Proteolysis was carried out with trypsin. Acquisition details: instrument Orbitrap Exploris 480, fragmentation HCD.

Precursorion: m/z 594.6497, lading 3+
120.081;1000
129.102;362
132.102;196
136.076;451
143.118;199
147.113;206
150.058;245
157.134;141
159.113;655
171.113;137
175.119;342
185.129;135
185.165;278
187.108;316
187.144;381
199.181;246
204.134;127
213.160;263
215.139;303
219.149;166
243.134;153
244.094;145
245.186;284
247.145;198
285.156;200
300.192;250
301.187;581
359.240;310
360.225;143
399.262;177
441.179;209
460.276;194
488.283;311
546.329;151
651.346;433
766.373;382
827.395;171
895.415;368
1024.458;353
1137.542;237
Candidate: SVIVFVLEEDYEAIR
Confidence: near certain
Modified residues: none
Theoretical neutral mass: 1780.9247 Da
Precursor error: +1.4 ppm
Intensity explained: 66%
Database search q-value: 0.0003
Stretches of unproven order: S1-V2, A13-I14
Fragment assignments:
120.081 F immonium
136.076 Y immonium
157.134 internal AI-CO
159.113 a2
175.119 y1
185.129 internal AI
185.165 internal VI-CO
187.108 b2
213.160 internal VI
215.139 internal LE-CO
219.149 internal VF-CO
243.134 internal LE
247.145 internal VF
300.192 b3
359.240 y3
360.225 internal IVF
399.262 b4
488.283 y4
546.329 b5
651.346 y5
766.373 y6
895.415 y7
1024.458 y8
1137.542 y9